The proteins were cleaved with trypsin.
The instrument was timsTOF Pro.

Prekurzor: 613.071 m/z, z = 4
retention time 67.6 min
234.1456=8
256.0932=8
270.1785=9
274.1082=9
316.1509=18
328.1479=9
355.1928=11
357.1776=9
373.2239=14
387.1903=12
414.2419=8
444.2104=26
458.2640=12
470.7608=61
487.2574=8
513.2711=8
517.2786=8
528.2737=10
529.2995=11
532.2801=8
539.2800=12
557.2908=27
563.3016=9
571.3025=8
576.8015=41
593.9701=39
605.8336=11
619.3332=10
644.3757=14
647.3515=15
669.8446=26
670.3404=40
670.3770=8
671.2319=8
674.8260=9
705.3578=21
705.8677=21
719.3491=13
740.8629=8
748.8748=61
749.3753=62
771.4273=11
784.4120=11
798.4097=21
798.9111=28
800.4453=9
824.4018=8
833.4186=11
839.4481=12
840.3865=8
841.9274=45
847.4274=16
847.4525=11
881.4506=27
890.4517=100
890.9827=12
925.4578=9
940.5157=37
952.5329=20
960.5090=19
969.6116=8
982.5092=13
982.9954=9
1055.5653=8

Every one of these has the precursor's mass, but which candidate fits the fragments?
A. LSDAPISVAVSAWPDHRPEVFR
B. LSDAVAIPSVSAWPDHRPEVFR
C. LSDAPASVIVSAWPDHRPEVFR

B, that is, LSDAVAIPSVSAWPDHRPEVFR. Counting the matched b and y ions gives 11 for A, 17 for B and 11 for C.

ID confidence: confident
Fragment assignments: 316.15 [b3], 357.18 [internal DAVA], 387.19 [b4], 470.76 [y7^2], 528.27 [y8^2], 529.30 [a6], 539.28 [b6-18], 557.29 [b6], 576.80 [y9^2], 593.97 [y15^3], 647.35 [y5], 669.84 [y10^2], 670.34 [y10^2 iso1], 670.38 [b7], 705.36 [y11^2], 748.87 [y12^2], 749.38 [y12^2 iso1], 798.41 [y13^2], 798.91 [y13^2 iso1], 833.42 [y14-17^2], 841.93 [y14^2], 881.45 [y15-18^2], 890.45 [y15^2], 940.52 [y7], 982.51 [y17^2]